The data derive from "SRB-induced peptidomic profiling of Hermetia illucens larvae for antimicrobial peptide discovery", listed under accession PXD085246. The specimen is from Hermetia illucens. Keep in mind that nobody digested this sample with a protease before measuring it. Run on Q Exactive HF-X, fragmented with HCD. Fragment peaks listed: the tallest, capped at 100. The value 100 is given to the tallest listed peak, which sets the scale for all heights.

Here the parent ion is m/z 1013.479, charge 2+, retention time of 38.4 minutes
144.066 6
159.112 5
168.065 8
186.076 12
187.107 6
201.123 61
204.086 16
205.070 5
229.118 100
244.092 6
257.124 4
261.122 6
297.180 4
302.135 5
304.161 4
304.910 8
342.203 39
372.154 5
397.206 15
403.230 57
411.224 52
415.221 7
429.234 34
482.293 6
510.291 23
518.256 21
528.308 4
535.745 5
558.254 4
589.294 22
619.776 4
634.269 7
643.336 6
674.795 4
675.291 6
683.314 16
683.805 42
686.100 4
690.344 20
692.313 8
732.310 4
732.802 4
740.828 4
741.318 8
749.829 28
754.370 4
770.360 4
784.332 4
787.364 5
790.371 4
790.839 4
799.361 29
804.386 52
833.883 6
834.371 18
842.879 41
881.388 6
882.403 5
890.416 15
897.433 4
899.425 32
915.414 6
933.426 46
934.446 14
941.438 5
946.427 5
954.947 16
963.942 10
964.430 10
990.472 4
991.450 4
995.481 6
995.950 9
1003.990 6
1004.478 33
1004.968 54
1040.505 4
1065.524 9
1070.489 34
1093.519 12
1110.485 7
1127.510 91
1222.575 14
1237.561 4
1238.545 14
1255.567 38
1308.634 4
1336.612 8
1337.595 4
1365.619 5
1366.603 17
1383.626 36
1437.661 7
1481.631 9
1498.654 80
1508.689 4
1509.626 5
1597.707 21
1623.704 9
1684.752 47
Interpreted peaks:
403.23	y(3)
518.26	y(4)
589.29	y(5)
690.34	y(6)
804.39	y(7)
933.43	y(8)
1070.49	y(9)
535.75	y(9) 2+
1127.51	y(10)
1255.57	y(11)
1383.63	y(12)
692.31	y(12) 2+
1498.65	y(13)
749.83	y(13) 2+
1597.71	y(14)
799.36	y(14) 2+
1684.75	y(15)
842.88	y(15) 2+
899.43	y(16) 2+
229.12	b(2)
342.20	b(3)
429.23	b(4)
528.31	b(5)
643.34	b(6)
1093.52	b(10)
1222.58	b(11)
1336.61	b(12)
1437.66	b(13)
1508.69	b(14)
890.42	b(16) 2+
954.95	b(17) 2+
787.36	y(7)-NH3
915.41	y(8)-H2O
1110.49	y(10)-NH3
1237.56	y(11)-H2O
1238.55	y(11)-NH3
619.78	y(11)-NH3 2+
1365.62	y(12)-H2O
1366.60	y(12)-NH3
683.31	y(12)-H2O 2+
683.81	y(12)-NH3 2+
1481.63	y(13)-NH3
740.83	y(13)-H2O 2+
741.32	y(13)-NH3 2+
833.88	y(15)-H2O 2+
834.37	y(15)-NH3 2+
411.22	b(4)-H2O
510.29	b(5)-H2O
754.37	b(7)-NH3
946.43	b(17)-NH3 2+
201.12	a(2)
1004.48	prec-H2O 2+
1004.97	prec-NH3 2+
159.11	internal SV-CO
187.11	internal SV
244.09	internal DQ
257.12	internal QQ
302.14	internal SVD
372.15	internal DQQ
415.22	internal LSVD
Suggested sequence: DLLSVDQQGHENTADREV (prob. 0.99)
Mods: none
Share of listed intensity explained: 85%
Cleavages seen: 16 of 17
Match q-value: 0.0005
Taxon: Hermetia illucens
Order taken from the database: D1-L2